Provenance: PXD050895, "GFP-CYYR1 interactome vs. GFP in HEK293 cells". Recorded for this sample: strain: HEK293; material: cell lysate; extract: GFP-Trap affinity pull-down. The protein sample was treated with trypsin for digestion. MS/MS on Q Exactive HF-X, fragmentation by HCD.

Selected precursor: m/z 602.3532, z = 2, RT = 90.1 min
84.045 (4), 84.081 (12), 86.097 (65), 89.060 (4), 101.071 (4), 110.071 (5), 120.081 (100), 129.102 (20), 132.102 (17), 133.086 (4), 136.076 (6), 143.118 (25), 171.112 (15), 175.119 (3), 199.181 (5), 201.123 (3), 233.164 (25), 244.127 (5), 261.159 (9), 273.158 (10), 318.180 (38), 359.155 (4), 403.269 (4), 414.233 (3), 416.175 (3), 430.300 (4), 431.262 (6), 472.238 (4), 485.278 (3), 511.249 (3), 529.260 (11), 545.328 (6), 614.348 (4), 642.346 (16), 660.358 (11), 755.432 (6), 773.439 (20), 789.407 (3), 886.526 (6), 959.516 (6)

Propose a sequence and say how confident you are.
{"GLFIIDDKGIL": 0.99}

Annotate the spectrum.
[(84.081, "imm. K-NH3"), (86.097, "imm. L/I"), (120.081, "imm. F"), (132.102, "y1"), (143.118, "a2"), (171.112, "b2"), (233.164, "int(LF-CO)"), (244.127, "int(DK)"), (261.159, "int(LF)"), (318.180, "b3"), (359.155, "int(DDK)"), (403.269, "a4"), (414.233, "int(DKGI)"), (416.175, "int(DDKG)"), (430.300, "y4"), (431.262, "b4"), (472.238, "int(IDDK)"), (545.328, "y5"), (642.346, "y6-H2O"), (660.358, "y6"), (755.432, "y7-H2O"), (773.439, "y7"), (886.526, "y8"), (959.516, "b9")]

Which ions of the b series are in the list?
b2, b3, b4 and b9.

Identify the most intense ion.
Identity of m/z 120.081: imm. F - the immonium ion of phenylalanine.